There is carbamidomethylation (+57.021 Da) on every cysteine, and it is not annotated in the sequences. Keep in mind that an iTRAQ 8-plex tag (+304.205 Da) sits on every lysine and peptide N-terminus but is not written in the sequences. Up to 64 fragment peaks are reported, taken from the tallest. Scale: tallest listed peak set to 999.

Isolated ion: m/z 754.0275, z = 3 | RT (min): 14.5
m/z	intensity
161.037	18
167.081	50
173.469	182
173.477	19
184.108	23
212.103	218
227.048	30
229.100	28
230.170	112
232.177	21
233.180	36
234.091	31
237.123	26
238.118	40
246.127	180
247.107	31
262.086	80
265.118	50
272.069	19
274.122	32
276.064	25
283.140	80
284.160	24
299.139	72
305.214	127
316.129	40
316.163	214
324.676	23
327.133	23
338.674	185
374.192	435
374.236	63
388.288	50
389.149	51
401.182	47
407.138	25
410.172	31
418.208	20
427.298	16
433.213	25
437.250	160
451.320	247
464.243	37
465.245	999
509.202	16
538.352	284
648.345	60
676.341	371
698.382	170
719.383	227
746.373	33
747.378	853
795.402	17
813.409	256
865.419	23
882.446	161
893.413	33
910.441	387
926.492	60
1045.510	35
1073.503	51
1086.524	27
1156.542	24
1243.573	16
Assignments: PN-CO internal = 184.108, PN internal = 212.103, TC-CO internal = 234.091, YT-CO internal = 237.123, CI-CO internal = 246.127, YT-H2O internal = 247.107, TC internal = 262.086, YT internal = 265.118, CI internal = 274.122, DC internal = 276.064, PNA internal = 283.140, YY-CO internal = 299.139, whole tag = 305.214, YY internal = 327.133, CID internal = 389.149, a(1) = 437.250, y(1) = 451.320, b(1) = 465.245, y(2) = 538.352, a(3) = 648.345, b(3) = 676.341, y(3) = 698.382, a(4) = 719.383, b(4) = 747.378, y(4)-H2O = 795.402, y(4) = 813.409, a(5) = 882.446, b(5)-NH3 = 893.413, b(5) = 910.441, y(5) = 926.492, a(6) = 1045.510, b(6) = 1073.503, y(6) = 1086.524, b(7)-H2O = 1156.542
Top candidate: CPNAYYTCIDCSK - 0.99
Precursor error: +1.0 ppm
Share of listed intensity explained: 74%
Backbone bonds with an ion: 11 of 12
Protein: UPF0743 protein YCR087C-A (YCR087C-A, P37263)
Residues: 25-37
Organism: Saccharomyces cerevisiae
Measured neutral mass: 2259.061 Da

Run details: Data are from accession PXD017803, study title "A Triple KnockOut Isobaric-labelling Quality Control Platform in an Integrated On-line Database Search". Species sampled: Saccharomyces cerevisiae. The proteins had been digested by trypsin. Fragmentation used: HCD.